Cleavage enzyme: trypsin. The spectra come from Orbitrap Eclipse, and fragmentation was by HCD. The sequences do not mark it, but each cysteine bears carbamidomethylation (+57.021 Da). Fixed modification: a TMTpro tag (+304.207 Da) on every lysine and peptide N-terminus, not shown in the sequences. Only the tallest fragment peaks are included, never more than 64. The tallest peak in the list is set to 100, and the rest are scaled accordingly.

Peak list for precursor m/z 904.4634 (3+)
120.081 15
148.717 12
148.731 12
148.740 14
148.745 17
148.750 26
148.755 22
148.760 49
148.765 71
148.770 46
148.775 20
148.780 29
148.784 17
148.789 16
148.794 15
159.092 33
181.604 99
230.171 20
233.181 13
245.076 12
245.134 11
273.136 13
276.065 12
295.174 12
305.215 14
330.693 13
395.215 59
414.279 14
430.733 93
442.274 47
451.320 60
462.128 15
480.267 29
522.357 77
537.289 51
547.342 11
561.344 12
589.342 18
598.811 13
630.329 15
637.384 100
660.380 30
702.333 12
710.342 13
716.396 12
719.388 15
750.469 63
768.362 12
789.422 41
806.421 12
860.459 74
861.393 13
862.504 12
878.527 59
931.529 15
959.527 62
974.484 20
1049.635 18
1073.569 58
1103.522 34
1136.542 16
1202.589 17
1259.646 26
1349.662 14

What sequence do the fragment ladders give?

Neutral precursor mass: 2710.368 Da, from m/z 904.4634 at charge 3+.

y series, read from the C-terminus, starting from water plus a proton (19.018):
y1 451.320: +432.302 = K(+304.21)
y2 522.357: +71.037 = A
y3 637.384: +115.027 = D
y4 750.469: +113.085 = L/I
y5 878.527: +128.058 = Q
Remainder from the last y ion to MH+: 1832.85 = an unassigned stretch

b ladder as read from the N-terminus, with a proton (1.007) as the base:
b1 442.274: +441.267 = H with the terminal +304.21
b2 589.342: +147.068 = F
b3 660.380: +71.038 = A
b4 789.422: +129.042 = E
b5 860.459: +71.037 = A
b6 959.527: +99.068 = V
b7 1073.569: +114.042 = N
b8 1259.646: +186.077 = W

From b 1259.646, y 878.527 and the neutral mass: 574.21 = an unassigned stretch

Result: HFAEAVNW<gap 574.21>QLDAK, incomplete where a mass is shown. L is written for L/I.

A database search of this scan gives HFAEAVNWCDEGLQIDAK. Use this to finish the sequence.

The gap of 574.21 is C[Carbamidomethyl]DEGL, calculated 574.206.
Peptide mass: 2710.367 Da (calculated).

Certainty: confident
Marked peaks: imm(F) 120.081, imm(W) 159.092, internal-DE 245.076, internal-CD 276.065, b2(2+) 295.174, cleaved tag 305.215, b3(2+) 330.693, b4(2+) 395.215, a1 414.279, b5(2+) 430.733, b1 442.274, y1 451.320, internal-CDEG 462.128, b6(2+) 480.267, y2 522.357, b7(2+) 537.289, a2 561.344, b2 589.342, b8(2+) 630.329, y3 637.384, b3 660.380, b9(2+) 710.342, y4 750.469, b4 789.422, b5 860.459, y5 878.527, a6 931.529, b6 959.527, b7 1073.569, b8 1259.646